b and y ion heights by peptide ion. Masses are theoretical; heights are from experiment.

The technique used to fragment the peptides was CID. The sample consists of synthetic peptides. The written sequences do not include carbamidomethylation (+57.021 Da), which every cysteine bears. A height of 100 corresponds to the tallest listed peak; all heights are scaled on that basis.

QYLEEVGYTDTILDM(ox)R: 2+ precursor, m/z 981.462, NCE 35
- 292.129:1 b(2)
- 322.154:11 y(2)
- 405.213:4 b(3)
- 437.181:12 y(3)
- 490.740:1 y(8)^2
- 534.256:4 b(4)
- 550.265:22 y(4)
- 572.271:1 y(9)^2
- 650.316:1 y(11)^2
- 663.298:14 b(5)
- 663.349:14 y(5)
- 714.837:1 y(12)^2
- 762.367:17 b(6)
- 764.397:19 y(6)
- 779.359:3 y(13)^2
- 819.388:7 b(7)
- 835.901:4 y(14)^2
- 879.424:18 y(7)
- 917.432:19 y(15)^2
- 980.472:1 y(8)
- 982.452:1 b(8)
- 1083.499:5 b(9)
- 1143.535:25 y(9)
- 1198.526:5 b(10)
- 1200.557:100 y(10)
- 1299.574:30 b(11)
- 1299.625:30 y(11)
- 1412.658:6 b(12)
- 1428.667:12 y(12)
- 1525.742:6 b(13)
- 1557.710:5 y(13)
- 1640.769:6 b(14)
- 1670.794:4 y(14)
- 1787.804:1 b(15)

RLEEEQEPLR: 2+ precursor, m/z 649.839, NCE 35
- 270.192:4 b(2)
- 288.203:1 y(2)
- 329.164:1 b(5)^2
- 385.256:54 y(3)
- 386.203:9 y(6)^2
- 393.193:1 b(6)^2
- 399.235:15 b(3)
- 457.714:1 b(7)^2
- 506.241:1 b(8)^2
- 514.298:4 y(4)
- 515.246:1 y(8)^2
- 528.278:24 b(4)
- 562.783:1 b(9)^2
- 571.788:1 y(9)^2
- 642.357:22 y(5)
- 657.320:16 b(5)
- 771.400:22 y(6)
- 785.379:14 b(6)
- 900.442:19 y(7)
- 914.421:100 b(7)
- 1011.474:3 b(8)
- 1029.485:9 y(8)
- 1124.558:25 b(9)
- 1142.569:17 y(9)

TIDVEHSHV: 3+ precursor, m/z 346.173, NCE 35
- 118.086:1 y(1)
- 128.076:1 y(2)^2
- 215.139:11 b(2)
- 240.122:1 y(4)^2
- 255.145:1 y(2)
- 304.643:1 y(5)^2
- 330.166:1 b(3)
- 342.177:1 y(3)
- 354.177:2 y(6)^2
- 391.688:1 b(7)^2
- 411.691:100 y(7)^2
- 429.234:1 b(4)
- 460.217:2 b(8)^2
- 468.233:12 y(8)^2
- 479.236:1 y(4)
- 558.277:1 b(5)
- 608.279:1 y(5)
- 695.336:1 b(6)
- 707.347:1 y(6)
- 822.374:1 y(7)

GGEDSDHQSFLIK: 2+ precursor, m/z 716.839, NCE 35
- 244.093:2 b(3)
- 260.197:14 y(2)
- 349.622:1 b(7)^2
- 359.120:8 b(4)
- 368.224:1 y(6)^2
- 373.281:13 y(3)
- 436.753:14 y(7)^2
- 446.152:3 b(5)
- 457.168:1 b(9)^2
- 494.267:4 y(8)^2
- 520.349:16 y(4)
- 530.702:5 b(10)^2
- 537.783:38 y(9)^2
- 561.179:9 b(6)
- 587.244:20 b(11)^2
- 595.296:60 y(10)^2
- 607.381:41 y(5)
- 643.786:4 b(12)^2
- 659.817:17 y(11)^2
- 688.328:12 y(12)^2
- 698.238:46 b(7)
- 735.440:33 y(6)
- 826.296:34 b(8)
- 872.499:69 y(7)
- 913.328:18 b(9)
- 987.526:26 y(8)
- 1060.397:36 b(10)
- 1074.558:25 y(9)
- 1173.481:100 b(11)
- 1189.585:10 y(10)
- 1286.565:97 b(12)
- 1318.627:1 y(11)
- 1375.649:1 y(12)

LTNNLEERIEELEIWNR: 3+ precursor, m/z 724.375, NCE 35
- 215.139:2 b(2)
- 238.124:1 y(3)^2
- 289.162:7 y(2)
- 329.182:2 b(3)
- 359.188:3 y(5)^2
- 415.730:6 y(6)^2
- 443.225:4 b(4)
- 475.241:45 y(3)
- 480.251:4 y(7)^2
- 485.751:6 b(8)^2
- 542.293:12 b(9)^2
- 544.772:7 y(8)^2
- 556.309:12 b(5)
- 588.325:51 y(4)
- 601.314:12 y(9)^2
- 606.815:23 b(10)^2
- 671.336:40 b(11)^2
- 685.352:16 b(6)
- 717.368:42 y(5)
- 727.878:6 b(12)^2
- 743.886:11 y(11)^2
- 792.399:100 b(13)^2
- 808.407:42 y(12)^2
- 814.394:10 b(7)
- 830.452:31 y(6)
- 848.941:35 b(14)^2
- 864.949:14 y(13)^2
- 941.981:14 b(15)^2
- 959.495:15 y(7)
- 970.495:20 b(8)
- 978.992:85 y(15)^2
- 999.002:9 b(16)^2
- 1029.516:28 y(16)^2
- 1083.579:4 b(9)
- 1088.537:14 y(8)
- 1201.621:4 y(9)
- 1212.622:4 b(10)
- 1341.664:3 b(11)
- 1454.749:1 b(12)
- 1486.765:1 y(11)
- 1583.791:1 b(13)